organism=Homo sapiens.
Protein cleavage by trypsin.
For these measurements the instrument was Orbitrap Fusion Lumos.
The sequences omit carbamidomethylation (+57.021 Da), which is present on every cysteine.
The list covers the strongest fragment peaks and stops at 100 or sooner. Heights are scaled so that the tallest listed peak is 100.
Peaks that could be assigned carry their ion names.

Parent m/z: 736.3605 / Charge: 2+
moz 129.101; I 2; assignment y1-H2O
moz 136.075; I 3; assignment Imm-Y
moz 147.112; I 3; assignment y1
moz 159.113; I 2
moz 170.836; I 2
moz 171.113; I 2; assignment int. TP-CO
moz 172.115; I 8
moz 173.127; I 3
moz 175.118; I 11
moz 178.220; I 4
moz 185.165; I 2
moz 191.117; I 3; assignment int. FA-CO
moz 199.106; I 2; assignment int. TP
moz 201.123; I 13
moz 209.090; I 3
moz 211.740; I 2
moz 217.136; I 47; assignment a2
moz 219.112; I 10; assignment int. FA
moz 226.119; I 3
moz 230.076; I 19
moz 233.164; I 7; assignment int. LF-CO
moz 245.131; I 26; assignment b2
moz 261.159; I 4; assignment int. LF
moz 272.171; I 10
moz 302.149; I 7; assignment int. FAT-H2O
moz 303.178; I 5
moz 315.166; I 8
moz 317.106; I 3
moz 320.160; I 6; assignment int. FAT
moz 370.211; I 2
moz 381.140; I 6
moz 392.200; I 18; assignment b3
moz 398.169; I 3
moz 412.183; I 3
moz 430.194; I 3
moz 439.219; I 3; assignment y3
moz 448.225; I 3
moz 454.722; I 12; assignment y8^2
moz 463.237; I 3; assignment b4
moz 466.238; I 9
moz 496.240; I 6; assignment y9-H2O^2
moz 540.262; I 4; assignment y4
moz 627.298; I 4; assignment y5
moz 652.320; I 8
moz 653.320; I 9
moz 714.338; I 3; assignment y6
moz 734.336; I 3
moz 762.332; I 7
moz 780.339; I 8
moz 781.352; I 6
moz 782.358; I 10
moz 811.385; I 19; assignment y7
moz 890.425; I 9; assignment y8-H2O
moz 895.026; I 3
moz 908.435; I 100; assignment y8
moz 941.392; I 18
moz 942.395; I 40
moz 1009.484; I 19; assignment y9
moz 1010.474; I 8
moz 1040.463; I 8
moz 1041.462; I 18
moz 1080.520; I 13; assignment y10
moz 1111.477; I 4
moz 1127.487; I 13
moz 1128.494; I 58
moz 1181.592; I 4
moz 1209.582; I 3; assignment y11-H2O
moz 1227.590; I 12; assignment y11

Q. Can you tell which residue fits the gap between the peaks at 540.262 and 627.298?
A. The two peaks differ by 87.036; this matches serine (S), residue mass 87.032.

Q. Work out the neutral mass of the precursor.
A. Take the m/z, subtract 1.00728, multiply what remains by 2, and you get 1470.706 Da.

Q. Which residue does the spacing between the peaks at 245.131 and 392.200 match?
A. A gap of 147.069 fits phenylalanine (F), residue mass 147.068.

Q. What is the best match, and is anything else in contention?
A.
- MLFATPPSSTYEK - 0.99

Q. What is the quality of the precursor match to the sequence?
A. The error is 0.0 ppm relative to the theoretical m/z of 736.3605.

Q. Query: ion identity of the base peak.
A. m/z: 908.435 | Ion: y8 | Description: the last 8 residues (PPSSTYEK), charge 1+

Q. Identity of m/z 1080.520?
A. mz=1080.520; ion=y10; description=the last 10 residues (ATPPSSTYEK), charge 1+

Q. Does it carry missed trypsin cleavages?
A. Count: 0.